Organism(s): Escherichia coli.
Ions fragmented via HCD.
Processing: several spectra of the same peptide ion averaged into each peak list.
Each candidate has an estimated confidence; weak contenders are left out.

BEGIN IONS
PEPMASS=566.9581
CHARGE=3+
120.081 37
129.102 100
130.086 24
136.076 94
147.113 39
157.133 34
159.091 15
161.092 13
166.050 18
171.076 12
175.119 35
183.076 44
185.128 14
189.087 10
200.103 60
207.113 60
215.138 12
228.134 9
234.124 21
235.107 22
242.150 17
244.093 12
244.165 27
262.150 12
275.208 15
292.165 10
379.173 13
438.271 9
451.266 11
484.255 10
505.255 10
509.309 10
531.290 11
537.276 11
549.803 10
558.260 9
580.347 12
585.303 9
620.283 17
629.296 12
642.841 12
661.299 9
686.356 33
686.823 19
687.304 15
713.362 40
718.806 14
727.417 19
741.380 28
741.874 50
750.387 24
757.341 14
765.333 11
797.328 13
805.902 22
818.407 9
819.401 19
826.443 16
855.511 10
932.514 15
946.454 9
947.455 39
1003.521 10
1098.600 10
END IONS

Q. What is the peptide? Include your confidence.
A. AQQSWNEKFAAYKK - 0.99

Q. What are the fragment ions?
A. 120.081: immonium F | 129.102: y1-H2O | 130.086: y1-NH3 | 136.076: immonium Y | 147.113: y1 | 159.091: immonium W | 183.076: b2-NH3 | 200.103: b2 | 207.113: internal AY-CO | 235.107: internal AY | 244.093: internal NE | 275.208: y2 | 292.165: internal YK | 438.271: y3 | 509.309: y4 | 549.803: y9^2 | 558.260: internal WNEK | 580.347: y5 | 642.841: y10^2 | 686.356: y11^2 | 727.417: y6 | 741.380: y12-H2O^2 | 741.874: y12-NH3^2 | 750.387: y12^2 | 805.902: y13-NH3^2 | 855.511: y7 | 1098.600: y9

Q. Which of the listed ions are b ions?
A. b2.

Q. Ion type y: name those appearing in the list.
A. y1, y2, y3, y4, y5, y6, y7, y9, y10, y11 and y12.

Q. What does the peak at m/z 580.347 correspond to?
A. The peak at m/z 580.347 belongs to y5, i.e. the last 5 residues (AAYKK), charge 1+.